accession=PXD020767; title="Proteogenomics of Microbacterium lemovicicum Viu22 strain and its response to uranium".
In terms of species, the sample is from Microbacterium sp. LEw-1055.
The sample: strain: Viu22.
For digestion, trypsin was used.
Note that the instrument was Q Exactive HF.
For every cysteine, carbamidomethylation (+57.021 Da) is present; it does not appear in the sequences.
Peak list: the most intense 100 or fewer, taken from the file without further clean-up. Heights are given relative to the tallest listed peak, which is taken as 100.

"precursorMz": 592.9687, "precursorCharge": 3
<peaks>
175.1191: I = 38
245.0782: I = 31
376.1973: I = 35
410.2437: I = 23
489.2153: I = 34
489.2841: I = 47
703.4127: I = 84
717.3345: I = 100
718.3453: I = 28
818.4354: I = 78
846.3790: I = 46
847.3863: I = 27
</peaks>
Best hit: RGGMSIDELDTLLNSR (confidence 99%)
Mods: none; Precursor error: +0.4 ppm; Neutral mass: 1775.884 Da
Fragment ions:
y1+	175.1191
y3+	376.1973
y4+	489.2841
y6+	703.4127
y7+	818.4354
b5+	489.2153
b7+	717.3345
b8+	846.3790
int. DE	245.0782
b8+ isotope	847.3863